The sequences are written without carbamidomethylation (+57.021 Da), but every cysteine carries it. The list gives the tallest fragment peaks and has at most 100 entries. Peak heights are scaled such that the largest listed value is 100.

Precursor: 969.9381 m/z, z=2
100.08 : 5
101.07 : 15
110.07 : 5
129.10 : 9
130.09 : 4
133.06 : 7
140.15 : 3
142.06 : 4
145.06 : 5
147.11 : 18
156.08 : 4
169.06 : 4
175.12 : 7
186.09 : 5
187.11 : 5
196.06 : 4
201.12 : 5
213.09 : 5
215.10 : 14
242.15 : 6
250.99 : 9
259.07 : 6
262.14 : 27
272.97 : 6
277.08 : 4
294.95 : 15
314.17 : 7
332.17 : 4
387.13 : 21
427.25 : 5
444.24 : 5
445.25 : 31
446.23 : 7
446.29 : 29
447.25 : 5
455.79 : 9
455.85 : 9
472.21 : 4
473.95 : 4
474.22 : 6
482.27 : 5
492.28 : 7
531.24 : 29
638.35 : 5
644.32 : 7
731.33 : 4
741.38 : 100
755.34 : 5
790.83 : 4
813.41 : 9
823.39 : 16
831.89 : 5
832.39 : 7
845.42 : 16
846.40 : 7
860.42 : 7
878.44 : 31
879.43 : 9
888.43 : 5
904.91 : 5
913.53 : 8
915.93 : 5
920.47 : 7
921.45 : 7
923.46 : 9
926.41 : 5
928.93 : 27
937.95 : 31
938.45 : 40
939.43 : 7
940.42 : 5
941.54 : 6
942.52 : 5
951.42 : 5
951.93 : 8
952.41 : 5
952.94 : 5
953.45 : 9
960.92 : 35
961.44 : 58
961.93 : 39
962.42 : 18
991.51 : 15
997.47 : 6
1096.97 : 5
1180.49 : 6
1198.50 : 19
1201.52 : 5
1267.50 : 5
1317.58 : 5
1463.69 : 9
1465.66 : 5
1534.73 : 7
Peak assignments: 101.07: Imm-Q; 110.07: Imm-H; 129.10: y1-H2O; 130.09: y1-NH3; 147.11: y1; 213.09: b2-CH4SO; 259.07: b2-H2O; 262.14: y2; 277.08: b2; 387.13: b3-H2O; 474.22: y4; 531.24: y5; 644.32: y6; 741.38: y7; 823.39: y15-NH3^2+; 831.89: y15^2+; 832.39: y15^2+ isotope; 860.42: y8-H2O; 878.44: y8; 960.92: parent-H2O^2+; 961.44: parent-NH3^2+; 991.51: y9; 1180.49: b10-H2O; 1198.50: b10; 1463.69: y13; 1465.66: b13; 1534.73: y14
Candidates, best first:
1. EM[+15.9949]QADDELLHPLGPDDK - 99%
Mods: oxidation on M2 | Chemical formula: C81H127N21O32S | Intensity explained: 45% | Bonds covered: 11 of 16

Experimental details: Organism(s): Homo sapiens. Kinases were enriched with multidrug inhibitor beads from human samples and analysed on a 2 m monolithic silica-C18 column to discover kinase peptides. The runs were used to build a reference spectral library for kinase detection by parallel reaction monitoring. Recorded for this sample: extract: multidrug inhibitor bead kinase enrichment; method: 2 m monolithic silica-C18 column, Q Exactive. Digestion was done with trypsin. MS2 fragmentation method: HCD.